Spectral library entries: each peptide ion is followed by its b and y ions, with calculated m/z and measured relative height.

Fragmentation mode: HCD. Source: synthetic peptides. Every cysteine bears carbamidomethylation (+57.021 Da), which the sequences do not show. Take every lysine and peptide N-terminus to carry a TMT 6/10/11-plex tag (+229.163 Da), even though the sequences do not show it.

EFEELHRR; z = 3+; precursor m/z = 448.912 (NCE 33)
175.119; 1.00 <y1>,
234.643; 0.21 <y3 2+>,
291.185; 0.82 <y4 2+>,
331.220; 0.11 <y2>,
355.706; 0.65 <y5 2+>,
359.213; 0.23 <b1>,
468.279; 0.06 <y3>,
493.762; 0.28 <y7 2+>,
506.281; 0.30 <b2>,
585.809; 0.52 <b7 2+>,
635.324; 0.57 <b3>,
764.366; 0.64 <b4>,
877.450; 0.18 <b5>,
1014.509; 0.06 <b6>

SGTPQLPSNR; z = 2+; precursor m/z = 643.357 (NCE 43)
175.119; 0.80 <y1>,
289.162; 0.12 <y2>,
317.202; 0.33 <b1>,
374.224; 0.34 <b2>,
376.194; 0.06 <y3>,
406.225; 0.01 <y7 2+>,
473.247; 0.52 <y4>,
475.271; 1.00 <b3>,
572.324; 0.01 <b4>,
586.331; 0.12 <y5>,
700.383; 0.66 <b5>,
714.389; 0.03 <y6>,
811.442; 0.32 <y7>,
813.467; 0.20 <b6>,
912.490; 0.03 <y8>,
969.511; 0.09 <y9>

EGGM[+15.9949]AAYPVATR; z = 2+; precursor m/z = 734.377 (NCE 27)
175.119; 0.81 <y1>,
276.167; 0.08 <y2>,
347.204; 0.12 <y3>,
359.213; 1.00 <b1>,
416.234; 0.21 <b2>,
473.256; 0.15 <b3>,
543.325; 0.44 <y5>,
620.291; 0.15 <b4>,
691.328; 0.15 <b5>,
706.388; 0.21 <y6>,
762.365; 0.25 <b6>,
777.425; 0.15 <y7>,
848.462; 0.15 <y8>,
925.429; 0.46 <b7>,
1121.550; 0.10 <b9>,
1293.635; 0.10 <b11>

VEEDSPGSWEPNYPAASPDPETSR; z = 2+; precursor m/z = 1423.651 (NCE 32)
175.119; 0.03 <y1>,
262.151; 0.02 <y2>,
329.239; 0.06 <b1>,
363.199; 0.05 <y3>,
458.281; 0.06 <b2>,
587.324; 0.06 <b3>,
589.294; 1.00 <y5>,
702.351; 0.37 <b4>,
789.383; 0.14 <b5>,
801.374; 0.07 <y7>,
888.406; 0.06 <y8>,
943.457; 0.02 <b7>,
959.443; 0.02 <y9>,
1030.480; 0.05 <y10>,
1127.533; 0.12 <y11>,
1216.568; 0.04 <b9>,
1290.596; 0.02 <y12>,
1345.611; 0.15 <b10>,
1501.692; 0.09 <y14>,
1556.707; 0.01 <b12>,
1630.734; 0.01 <y15>,
1719.770; 0.02 <b13>

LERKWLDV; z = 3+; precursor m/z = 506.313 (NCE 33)
233.113; 1.00 <y2>,
343.254; 0.50 <b1>,
472.297; 1.00 <b2>,
523.321; 1.00 <y6 2+>

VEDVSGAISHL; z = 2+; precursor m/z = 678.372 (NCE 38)
269.161; 0.89 <y2>,
329.239; 0.14 <b1>,
356.193; 0.50 <y3>,
458.281; 0.11 <b2>,
469.277; 0.06 <y4>,
540.314; 0.02 <y5>,
573.308; 0.50 <b3>,
597.336; 0.02 <y6>,
612.825; 0.07 <b10 2+>,
672.377; 0.22 <b4>,
684.367; 0.03 <y7>,
759.409; 0.14 <b5>,
783.436; 0.03 <y8>,
816.430; 0.45 <b6>,
887.467; 1.00 <b7>,
898.463; 0.01 <y9>,
1000.551; 0.38 <b8>,
1027.505; 0.01 <y10>,
1087.583; 0.34 <b9>